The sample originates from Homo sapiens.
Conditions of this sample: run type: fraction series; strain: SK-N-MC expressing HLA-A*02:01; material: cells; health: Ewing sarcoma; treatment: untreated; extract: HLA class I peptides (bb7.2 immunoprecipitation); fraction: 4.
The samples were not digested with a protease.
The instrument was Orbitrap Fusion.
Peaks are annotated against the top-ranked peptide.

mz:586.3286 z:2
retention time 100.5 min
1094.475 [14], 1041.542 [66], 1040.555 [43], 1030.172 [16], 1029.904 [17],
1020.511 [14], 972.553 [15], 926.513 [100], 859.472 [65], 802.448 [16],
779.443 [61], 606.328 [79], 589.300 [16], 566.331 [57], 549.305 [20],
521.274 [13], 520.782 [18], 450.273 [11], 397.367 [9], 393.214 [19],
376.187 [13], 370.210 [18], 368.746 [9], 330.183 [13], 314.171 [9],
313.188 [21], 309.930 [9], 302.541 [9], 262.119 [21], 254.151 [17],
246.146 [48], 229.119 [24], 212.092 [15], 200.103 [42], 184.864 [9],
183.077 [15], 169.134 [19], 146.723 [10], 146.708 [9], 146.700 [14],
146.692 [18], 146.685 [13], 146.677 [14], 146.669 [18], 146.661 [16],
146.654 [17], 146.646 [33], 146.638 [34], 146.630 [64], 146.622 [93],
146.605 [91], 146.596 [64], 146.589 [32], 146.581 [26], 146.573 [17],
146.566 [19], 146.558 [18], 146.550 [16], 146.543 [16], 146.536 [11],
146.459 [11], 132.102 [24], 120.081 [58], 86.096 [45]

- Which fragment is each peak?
  86.096: imm L/I
120.081: imm F
132.102: y1
183.077: b2-NH3
200.103: b2
229.119: y2-NH3
246.146: y2
254.151: internal GPV
262.119: internal FN
313.188: b3
370.210: b4
376.187: y3-NH3
393.214: y3
549.305: y5
566.331: b6
589.300: y6-NH3
606.328: y6
779.443: b9
802.448: y8
859.472: y9
926.513: b10
972.553: y10
1040.555: b11

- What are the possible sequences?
  AQLGPVGGVFNL - 99%

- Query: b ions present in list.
  b2, b3, b4, b6, b9, b10 and b11.

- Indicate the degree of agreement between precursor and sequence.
  m/z (calc) = 586.3271; error = +2.5 ppm.

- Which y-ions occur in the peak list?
  y1, y2, y3, y5, y6, y8, y9 and y10.